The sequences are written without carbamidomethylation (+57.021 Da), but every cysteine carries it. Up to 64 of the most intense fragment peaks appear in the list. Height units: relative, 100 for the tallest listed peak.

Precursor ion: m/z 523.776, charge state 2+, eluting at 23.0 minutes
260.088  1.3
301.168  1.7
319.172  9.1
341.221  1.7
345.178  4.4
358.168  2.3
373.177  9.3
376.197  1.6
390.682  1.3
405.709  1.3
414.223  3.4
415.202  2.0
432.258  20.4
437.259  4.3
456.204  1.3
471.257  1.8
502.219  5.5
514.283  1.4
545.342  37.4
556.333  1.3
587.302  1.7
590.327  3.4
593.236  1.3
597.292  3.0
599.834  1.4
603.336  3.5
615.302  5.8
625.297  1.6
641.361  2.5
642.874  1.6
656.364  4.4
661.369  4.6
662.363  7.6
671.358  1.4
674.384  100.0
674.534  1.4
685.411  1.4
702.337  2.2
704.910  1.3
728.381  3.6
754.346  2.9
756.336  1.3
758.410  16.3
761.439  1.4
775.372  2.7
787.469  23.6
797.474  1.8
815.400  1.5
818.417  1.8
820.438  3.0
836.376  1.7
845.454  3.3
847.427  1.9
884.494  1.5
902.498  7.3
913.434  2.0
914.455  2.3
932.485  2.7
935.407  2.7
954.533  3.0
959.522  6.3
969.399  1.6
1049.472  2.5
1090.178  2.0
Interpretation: SGDIELLSGR
Posterior probability: 99%
PTMs: none
Formula: C43H75N13O17
Calculated mass: 1045.5404 Da
Explained intensity: 68%
Bonds covered: 8 of 9
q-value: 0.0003
Residues the ladder does not order: G9-R10
Peaks accounted for:
260.088  1.3 <b3>
301.168  1.7 <?>
319.172  9.1 <y3>
341.221  1.7 <?>
345.178  4.4 <a4>
358.168  2.3 <?>
373.177  9.3 <b4>
376.197  1.6 <?>
390.682  1.3 <?>
405.709  1.3 <?>
414.223  3.4 <?>
415.202  2.0 <?>
432.258  20.4 <y4>
437.259  4.3 <?>
456.204  1.3 <?>
471.257  1.8 <y9-H2O 2+>
502.219  5.5 <b5>
514.283  1.4 <?>
545.342  37.4 <y5>
556.333  1.3 <?>
587.302  1.7 <a6>
590.327  3.4 <?>
593.236  1.3 <?>
597.292  3.0 <b6-H2O>
599.834  1.4 <?>
603.336  3.5 <?>
615.302  5.8 <b6>
625.297  1.6 <?>
641.361  2.5 <?>
642.874  1.6 <?>
656.364  4.4 <y6-H2O>
661.369  4.6 <?>
662.363  7.6 <?>
671.358  1.4 <?>
674.384  100.0 <y6>
674.534  1.4 <?>
685.411  1.4 <?>
702.337  2.2 <?>
704.910  1.3 <?>
728.381  3.6 <b7>
754.346  2.9 <?>
756.336  1.3 <?>
758.410  16.3 <?>
761.439  1.4 <?>
775.372  2.7 <?>
787.469  23.6 <y7>
797.474  1.8 <?>
815.400  1.5 <b8>
818.417  1.8 <?>
820.438  3.0 <?>
836.376  1.7 <?>
845.454  3.3 <?>
847.427  1.9 <?>
884.494  1.5 <y8-H2O>
902.498  7.3 <y8>
913.434  2.0 <?>
914.455  2.3 <?>
932.485  2.7 <?>
935.407  2.7 <?>
954.533  3.0 <?>
959.522  6.3 <y9>
969.399  1.6 <?>
1049.472  2.5 <?>
1090.178  2.0 <?>

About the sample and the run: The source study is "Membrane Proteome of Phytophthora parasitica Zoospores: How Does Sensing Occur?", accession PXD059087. The sample material stems from Phytophthora nicotianae. The sample: material: zoospore cell body membrane fraction; time: zoospore stage; medium: V8 liquid medium, then 2% water agar for 7 days, zoospores released in water; extract: membrane-enriched (Mem-PER), SDS-PAGE gel band in-gel tryptic digest. enzyme=trypsin. Analysis was carried out on timsTOF Pro.